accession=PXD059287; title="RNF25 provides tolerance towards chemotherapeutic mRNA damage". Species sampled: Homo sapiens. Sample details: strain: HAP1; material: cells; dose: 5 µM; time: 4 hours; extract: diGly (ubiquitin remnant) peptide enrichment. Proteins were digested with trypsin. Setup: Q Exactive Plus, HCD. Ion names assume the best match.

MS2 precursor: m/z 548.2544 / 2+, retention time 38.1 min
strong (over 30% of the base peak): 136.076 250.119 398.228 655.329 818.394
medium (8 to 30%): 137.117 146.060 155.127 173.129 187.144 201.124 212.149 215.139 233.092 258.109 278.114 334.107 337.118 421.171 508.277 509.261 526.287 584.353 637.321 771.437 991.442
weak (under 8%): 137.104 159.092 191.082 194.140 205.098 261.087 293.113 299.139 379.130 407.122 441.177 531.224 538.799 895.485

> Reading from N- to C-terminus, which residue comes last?
K (lysine).

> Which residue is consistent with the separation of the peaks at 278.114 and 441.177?
The step is 163.063; tyrosine (Y) has residue mass 163.063 and matches it.

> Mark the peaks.
155.127 (y1 +K[Label:13C(6)15N(2)]), 212.149 (y2 +G), 398.228 (y3 +W), 526.287 (y4 +Q), 655.329 (y5 +E), 818.394 (y6 +Y), 278.114 (b2 +NY), 441.177 (b3 +Y), 137.117 (y1-18), 194.140 (y2-18), 508.277 (y4-18), 509.261 (y4-17), 637.321 (y5-18), 261.087 (b2-17), 250.119 (a2), 258.109 (int. EQ), 293.113 (int. YE), 421.171 (int. YEQ), 136.076 (imm(Y)), 159.092 (imm(W))

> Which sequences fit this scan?
NYYEQWGK[Label:13C(6)15N(2)] (confidence 0.99)

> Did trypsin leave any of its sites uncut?
The peptide contains none.

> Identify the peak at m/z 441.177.
The peak at m/z 441.177 is the ion b3, which here means the first 3 residues (NYY), charge 1+.

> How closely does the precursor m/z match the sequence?
theoretical_mz=548.2529; error=+2.7 ppm.